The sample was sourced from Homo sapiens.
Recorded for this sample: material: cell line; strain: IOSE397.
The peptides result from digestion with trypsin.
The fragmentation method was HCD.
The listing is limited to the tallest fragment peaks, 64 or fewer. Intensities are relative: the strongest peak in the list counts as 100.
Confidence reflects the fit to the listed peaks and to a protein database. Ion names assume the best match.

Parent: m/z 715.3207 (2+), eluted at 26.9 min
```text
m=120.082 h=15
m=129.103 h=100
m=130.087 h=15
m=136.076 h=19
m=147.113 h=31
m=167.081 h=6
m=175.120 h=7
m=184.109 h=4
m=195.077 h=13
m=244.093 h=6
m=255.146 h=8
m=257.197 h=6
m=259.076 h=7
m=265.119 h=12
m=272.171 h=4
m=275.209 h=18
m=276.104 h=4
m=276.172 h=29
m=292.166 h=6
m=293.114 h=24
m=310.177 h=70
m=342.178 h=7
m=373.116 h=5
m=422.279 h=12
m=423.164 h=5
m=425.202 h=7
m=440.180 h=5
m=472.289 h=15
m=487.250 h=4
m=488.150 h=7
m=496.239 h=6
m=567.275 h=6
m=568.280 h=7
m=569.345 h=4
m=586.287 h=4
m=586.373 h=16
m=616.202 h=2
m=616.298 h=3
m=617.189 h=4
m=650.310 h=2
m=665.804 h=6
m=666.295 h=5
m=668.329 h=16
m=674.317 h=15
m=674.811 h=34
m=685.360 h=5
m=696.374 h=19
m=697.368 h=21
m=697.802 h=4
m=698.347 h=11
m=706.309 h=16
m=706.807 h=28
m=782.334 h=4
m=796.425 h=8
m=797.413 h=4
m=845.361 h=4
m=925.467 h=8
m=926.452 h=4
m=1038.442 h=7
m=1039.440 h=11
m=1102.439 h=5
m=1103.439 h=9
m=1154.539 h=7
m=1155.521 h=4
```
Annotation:
147.113 → y1
310.177 → y2
425.202 → y3
496.239 → y4
567.275 → y5
668.329 → y6
796.425 → y7
925.467 → y8
1154.539 → y10
276.104 → b2
129.103 → y1-18
130.087 → y1-17
292.166 → y2-18
650.310 → y6-18
259.076 → b2-17
373.116 → b3-17
488.150 → b4-17
616.202 → b5-18
617.189 → b5-17
1103.439 → b10-17
706.309 → prec-18(2+)
706.807 → prec-17(2+)
136.076 → immonium Y
Top candidate: QM[Oxidation]NDEKTAADYK (0.99)
Mods: oxidation on M2
Monoisotopic mass: 1428.6191 Da
Precursor error: +5.4 ppm
Cleavages seen: 9 of 11
Organism: Homo sapiens